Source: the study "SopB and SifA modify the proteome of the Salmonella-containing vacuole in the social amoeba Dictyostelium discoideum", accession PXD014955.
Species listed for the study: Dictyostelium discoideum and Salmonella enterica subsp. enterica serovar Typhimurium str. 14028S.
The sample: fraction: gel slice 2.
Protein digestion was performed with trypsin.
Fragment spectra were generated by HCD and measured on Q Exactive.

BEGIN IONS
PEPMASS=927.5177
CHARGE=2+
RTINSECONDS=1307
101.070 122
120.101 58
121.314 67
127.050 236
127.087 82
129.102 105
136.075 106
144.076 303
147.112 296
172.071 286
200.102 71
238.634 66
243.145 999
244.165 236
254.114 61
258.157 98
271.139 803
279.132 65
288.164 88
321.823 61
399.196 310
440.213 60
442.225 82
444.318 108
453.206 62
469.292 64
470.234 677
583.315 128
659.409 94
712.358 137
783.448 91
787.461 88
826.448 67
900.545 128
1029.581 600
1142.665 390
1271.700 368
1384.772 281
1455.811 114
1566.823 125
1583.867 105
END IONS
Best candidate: (cam)-NVQALEIELQSQLALK (very likely)
PTMs: carbamidomethylation on the N-terminus
Intensity explained: 79%
Bond coverage: 12 of 15
Taxon: Homo sapiens
Measured neutral mass: 1853.021 Da
Order not fixed by the main ion series: S11-Q12, L13-L15
Labelled peaks: 147.112: y1, 444.318: y4, 659.409: y6, 787.461: y7, 900.545: y8, 1029.581: y9, 1142.665: y10, 1271.700: y11, 1455.811: y13, 1583.867: y14, 172.071: b1, 271.139: b2, 399.196: b3, 470.234: b4, 583.315: b5, 712.358: b6, 129.102: y1-H2O, 783.448: y14-H2O^2, 254.114: b2-NH3, 453.206: b4-NH3, 144.076: a1, 243.145: a2, 200.102: internal QA, 442.225: internal QALE, 101.070: imm Q